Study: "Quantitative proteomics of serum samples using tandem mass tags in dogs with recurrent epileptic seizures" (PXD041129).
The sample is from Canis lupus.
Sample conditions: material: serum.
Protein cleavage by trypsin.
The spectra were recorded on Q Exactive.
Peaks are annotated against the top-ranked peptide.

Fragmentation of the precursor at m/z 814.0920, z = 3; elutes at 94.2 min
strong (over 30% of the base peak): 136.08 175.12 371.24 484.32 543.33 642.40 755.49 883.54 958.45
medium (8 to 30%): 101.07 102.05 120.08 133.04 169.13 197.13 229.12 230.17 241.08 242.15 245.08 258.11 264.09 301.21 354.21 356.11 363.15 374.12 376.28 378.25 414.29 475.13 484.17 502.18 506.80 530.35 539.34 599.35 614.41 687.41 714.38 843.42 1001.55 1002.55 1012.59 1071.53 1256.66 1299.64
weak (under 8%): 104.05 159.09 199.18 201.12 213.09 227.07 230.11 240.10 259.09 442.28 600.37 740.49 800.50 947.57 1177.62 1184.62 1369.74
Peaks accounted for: {"immonium Q": 101.07, "immonium E": 102.05, "int PV-CO": 169.13, "y1": 175.12, "int PV": 197.13, "int EV-CO": 201.12, "int ED-H2O": 227.07, "int EV": 229.12, "int QE-CO": 230.11, "intact tag": 230.17, "int QE-H2O": 240.10, "int LQ": 242.15, "int ED": 245.08, "int QE": 258.11, "b1": 301.21, "y3-NH3": 354.21, "int EED-H2O": 356.11, "y3": 371.24, "int EED": 374.12, "b2": 414.29, "int DEDD": 475.13, "y4": 484.32, "int QEED": 502.18, "b3": 543.33, "y5": 599.35, "a4": 614.41, "b4": 642.40, "y6": 714.38, "b5": 755.49, "y7": 843.42, "b6": 883.54, "y8": 958.45, "b7": 1012.59, "y9": 1071.53, "y10": 1184.62, "b9": 1256.66, "y11": 1299.64, "b10": 1369.74}
Best hit: (tmt)-ALEVLQEEDLIDEDDIPVR
Confidence: 99%
Modified residues: a TMT 6/10/11-plex tag on the N-terminus
Molecular formula: C103[13C]4H175N24[15N]O39
Calculated mass: 2439.2584 Da
Matched intensity: 73%
Cleavages seen: 17 of 18
Neutral mass: 2439.254 Da
Stretches of unproven order: P17-V18